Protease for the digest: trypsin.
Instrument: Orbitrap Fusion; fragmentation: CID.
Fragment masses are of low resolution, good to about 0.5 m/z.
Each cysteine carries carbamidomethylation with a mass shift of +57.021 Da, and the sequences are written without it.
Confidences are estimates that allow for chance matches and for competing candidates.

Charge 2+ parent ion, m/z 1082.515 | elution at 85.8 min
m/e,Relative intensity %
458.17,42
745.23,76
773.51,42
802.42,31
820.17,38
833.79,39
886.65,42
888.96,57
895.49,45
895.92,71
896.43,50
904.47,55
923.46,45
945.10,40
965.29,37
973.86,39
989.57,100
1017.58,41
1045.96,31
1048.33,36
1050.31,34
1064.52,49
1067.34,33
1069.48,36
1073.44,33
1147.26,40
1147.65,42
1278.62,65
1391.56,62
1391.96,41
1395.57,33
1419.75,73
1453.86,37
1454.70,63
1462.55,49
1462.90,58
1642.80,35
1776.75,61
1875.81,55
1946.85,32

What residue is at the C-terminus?
Lysine, written K.

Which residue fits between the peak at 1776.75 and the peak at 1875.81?
Taking the difference yields 99.06, in agreement with valine (V), residue mass 99.07.

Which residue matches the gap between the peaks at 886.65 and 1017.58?
The residue matching the gap of 130.93 is methionine (M), residue mass 131.04.

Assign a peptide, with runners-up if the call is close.
ADRDEASPYAAMLAAQDVAAK (confidence 99%)

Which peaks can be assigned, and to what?
y19²⁺ (989.57) | b7 (745.23) | y14 (1419.75) | b12 (1278.62) | b13 (1391.56) | b17 (1776.75) | b17²⁺ (888.96) | b18 (1875.81) | b14 (1462.55) | y9 (886.65) | b11 (1147.65) | b4 (458.17) | y8 (773.51) | y10 (1017.58) | precursor-H2O²⁺ (1073.44) | b19 (1946.85)

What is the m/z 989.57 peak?
The identity of the m/z 989.57 peak is y19²⁺: the last 19 residues (RDEASPYAAMLAAQDVAAK), charge 2+.

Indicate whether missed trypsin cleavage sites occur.
It contains 1, located after R3.

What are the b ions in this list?
b4, b7, b11, b12, b13, b14, b17, b18 and b19.